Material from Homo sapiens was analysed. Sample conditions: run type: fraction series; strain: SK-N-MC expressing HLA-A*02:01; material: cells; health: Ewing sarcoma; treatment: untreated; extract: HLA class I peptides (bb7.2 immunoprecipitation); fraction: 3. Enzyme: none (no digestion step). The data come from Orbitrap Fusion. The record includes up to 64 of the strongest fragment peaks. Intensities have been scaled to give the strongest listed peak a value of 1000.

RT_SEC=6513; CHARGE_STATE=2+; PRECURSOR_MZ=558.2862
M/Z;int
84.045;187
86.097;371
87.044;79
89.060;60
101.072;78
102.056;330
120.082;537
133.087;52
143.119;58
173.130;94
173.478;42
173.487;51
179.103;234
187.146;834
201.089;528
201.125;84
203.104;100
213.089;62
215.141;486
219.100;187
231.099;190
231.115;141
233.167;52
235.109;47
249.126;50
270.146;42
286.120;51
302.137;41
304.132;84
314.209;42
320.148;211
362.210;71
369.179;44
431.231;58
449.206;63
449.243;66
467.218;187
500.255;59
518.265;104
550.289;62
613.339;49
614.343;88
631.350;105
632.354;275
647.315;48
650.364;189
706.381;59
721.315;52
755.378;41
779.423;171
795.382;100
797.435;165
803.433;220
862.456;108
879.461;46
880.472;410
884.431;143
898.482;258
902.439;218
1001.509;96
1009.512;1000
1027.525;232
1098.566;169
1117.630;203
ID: TLFSSIFTEA
Confidence in the match: almost certain, 99%
Close rivals: n/a
Chemical formula: C52H78N10O17
Mass error: +2.9 ppm
Explained intensity: 42%
Backbone bonds with an ion: 6 of 9
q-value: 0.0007
Protein match: Lymphocyte antigen 96 (LY96, Q9Y6Y9)
Residues: 9-18
Taxon: Homo sapiens
Neutral mass: 1114.558 Da
Residues the ladder does not order: T1-L2, S5-I6, E9-A10
What each peak is: immonium E-18 (84.045), immonium L/I (86.097), immonium E (102.056), immonium F (120.082), a2 (187.146), y2-18 (201.089), b2 (215.141), y2 (219.100), y3-18 (302.137), y3 (320.148), b3 (362.210), b4-18 (431.231), y4-18 (449.206), b4 (449.243), y4 (467.218), b5-18 (518.265), b6-18 (631.350), b8-18 (879.461)